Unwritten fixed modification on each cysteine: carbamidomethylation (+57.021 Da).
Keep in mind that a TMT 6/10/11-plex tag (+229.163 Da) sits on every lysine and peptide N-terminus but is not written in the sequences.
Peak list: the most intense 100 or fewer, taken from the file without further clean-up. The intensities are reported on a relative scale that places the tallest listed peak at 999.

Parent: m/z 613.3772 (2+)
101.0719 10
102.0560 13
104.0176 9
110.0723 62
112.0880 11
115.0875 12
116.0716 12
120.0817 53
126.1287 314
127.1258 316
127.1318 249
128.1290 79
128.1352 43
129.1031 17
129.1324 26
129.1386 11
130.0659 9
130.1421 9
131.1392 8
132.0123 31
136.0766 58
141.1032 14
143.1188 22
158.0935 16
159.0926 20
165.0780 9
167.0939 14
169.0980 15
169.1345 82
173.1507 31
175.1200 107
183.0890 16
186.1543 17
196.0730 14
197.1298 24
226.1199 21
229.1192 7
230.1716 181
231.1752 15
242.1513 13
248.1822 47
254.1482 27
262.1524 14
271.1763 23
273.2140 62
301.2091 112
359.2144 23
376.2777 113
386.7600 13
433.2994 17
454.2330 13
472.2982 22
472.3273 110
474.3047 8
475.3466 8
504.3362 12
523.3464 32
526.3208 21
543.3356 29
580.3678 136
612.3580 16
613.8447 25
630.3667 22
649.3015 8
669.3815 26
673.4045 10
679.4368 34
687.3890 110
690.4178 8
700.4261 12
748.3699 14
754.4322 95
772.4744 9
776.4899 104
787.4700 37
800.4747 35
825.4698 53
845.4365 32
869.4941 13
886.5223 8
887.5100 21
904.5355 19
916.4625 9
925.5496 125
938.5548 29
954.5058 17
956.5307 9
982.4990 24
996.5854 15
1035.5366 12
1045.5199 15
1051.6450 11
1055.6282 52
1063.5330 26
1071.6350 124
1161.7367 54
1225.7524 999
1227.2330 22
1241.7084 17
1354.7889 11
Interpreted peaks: 101.0719 [immonium Q], 112.0880 [immonium R-NH3], 126.1287 [tag reporter], 127.1258 [tag reporter], 127.1318 [tag reporter], 128.1290 [tag reporter], 128.1352 [tag reporter], 129.1324 [tag reporter], 129.1386 [tag reporter], 130.1421 [tag reporter], 131.1392 [tag reporter], 158.0935 [y1-NH3], 175.1200 [y1], 230.1716 [tag ion], 231.1752 [tag ion M+1], 271.1763 [y2-NH3], 273.2140 [a1], 301.2091 [b1], 454.2330 [PQID internal], 472.3273 [y4], 526.3208 [b3], 754.4322 [b5], 825.4698 [b6], 925.5496 [y8], 938.5548 [b7], 1051.6450 [b8], 1225.7524 [precursor]
Putative peptide: APQIDALLR, 98%
Monoisotopic mass: 1224.7393 Da | Precursor error: +0.4 ppm | Bonds covered: 6 of 8 | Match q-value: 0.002 | Protein match: oligopeptidase A (dcp, Q0KBW6) | Taxon: Cupriavidus necator

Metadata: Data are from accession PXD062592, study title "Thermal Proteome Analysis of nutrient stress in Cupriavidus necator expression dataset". The sample analysed here came from Cupriavidus necator H16. Sample conditions: strain: H16; material: cells. The proteins were cleaved with trypsin. What were the spectra measured on? Q Exactive. Processing: isotope clusters collapsed and converted to charge 1; other peaks left as measured.